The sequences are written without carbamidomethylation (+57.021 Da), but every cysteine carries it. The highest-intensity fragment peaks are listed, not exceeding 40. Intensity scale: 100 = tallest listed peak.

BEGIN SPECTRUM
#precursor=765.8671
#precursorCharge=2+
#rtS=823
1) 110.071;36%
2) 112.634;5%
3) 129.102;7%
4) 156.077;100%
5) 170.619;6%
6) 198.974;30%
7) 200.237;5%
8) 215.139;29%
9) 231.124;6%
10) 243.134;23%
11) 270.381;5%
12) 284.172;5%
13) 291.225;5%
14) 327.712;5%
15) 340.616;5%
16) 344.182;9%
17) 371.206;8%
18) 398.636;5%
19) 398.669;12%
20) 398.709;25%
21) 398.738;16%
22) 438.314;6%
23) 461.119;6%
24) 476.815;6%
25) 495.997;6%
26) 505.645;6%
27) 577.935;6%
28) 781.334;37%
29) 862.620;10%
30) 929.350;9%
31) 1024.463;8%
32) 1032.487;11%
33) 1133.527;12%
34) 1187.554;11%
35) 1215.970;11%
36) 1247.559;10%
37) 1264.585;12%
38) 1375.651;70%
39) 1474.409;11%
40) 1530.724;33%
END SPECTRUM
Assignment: LETSAAADKNHSKH with a sodium ion in place of a proton (+21.982 Da) (unlocalised), probability 40%; else something unlisted, probability 60%
Observed mass: 1529.720 Da
Assigned peaks:
imm. H 110.071
y1 156.077
a2 215.139
b2 243.134
y2 284.172
b3 344.182
y3 371.206
b8 781.334
y11 1187.554
b12 1247.559
b13 1375.651
parent 1530.724

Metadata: Material from Schistosoma mansoni was analysed. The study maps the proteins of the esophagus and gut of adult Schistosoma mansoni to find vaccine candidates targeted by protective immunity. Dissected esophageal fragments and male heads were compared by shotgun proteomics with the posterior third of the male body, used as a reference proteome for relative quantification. Sample conditions: material: esophageal fragment; time: adult, 45 days after mouse infection. Digestion protease: trypsin.